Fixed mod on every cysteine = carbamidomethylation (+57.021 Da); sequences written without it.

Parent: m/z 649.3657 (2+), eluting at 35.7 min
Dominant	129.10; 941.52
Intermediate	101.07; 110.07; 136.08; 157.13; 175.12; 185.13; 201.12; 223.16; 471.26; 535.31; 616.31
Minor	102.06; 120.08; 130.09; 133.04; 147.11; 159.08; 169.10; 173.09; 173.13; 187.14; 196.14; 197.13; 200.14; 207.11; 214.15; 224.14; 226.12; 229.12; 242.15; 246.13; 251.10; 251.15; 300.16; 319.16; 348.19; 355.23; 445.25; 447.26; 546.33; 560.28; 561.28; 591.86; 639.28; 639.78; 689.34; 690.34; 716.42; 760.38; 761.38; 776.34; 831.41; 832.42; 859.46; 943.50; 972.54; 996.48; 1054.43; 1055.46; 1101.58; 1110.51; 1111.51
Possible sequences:
1. DLKPQNTLVNR (confidence 95%)
Formula: C55H96N18O18 | Monoisotopic mass: 1296.7150 Da | Error: +1.4 ppm | Bond coverage: 5 of 10 | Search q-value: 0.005 | Stretches of unproven order: P4-Q5, N6-N10
Fragment matches:
  175.12 y1
  716.42 y6
  941.52 y8
  471.26 y8++
  535.31 y9++
  591.86 y10++
  229.12 b2
  201.12 a2
  101.07 imm. Q

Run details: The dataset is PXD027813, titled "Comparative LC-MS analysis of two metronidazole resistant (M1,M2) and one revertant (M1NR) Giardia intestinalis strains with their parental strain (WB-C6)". The material is from Giardia lamblia ATCC 50803. The sample: material: trophozoite cells; medium: TYI-S-33; strain: WB-C6; genotype: parental, metronidazole sensitive. The proteins underwent trypsin digestion. MS instrument: Q Exactive Plus | fragmentation: HCD.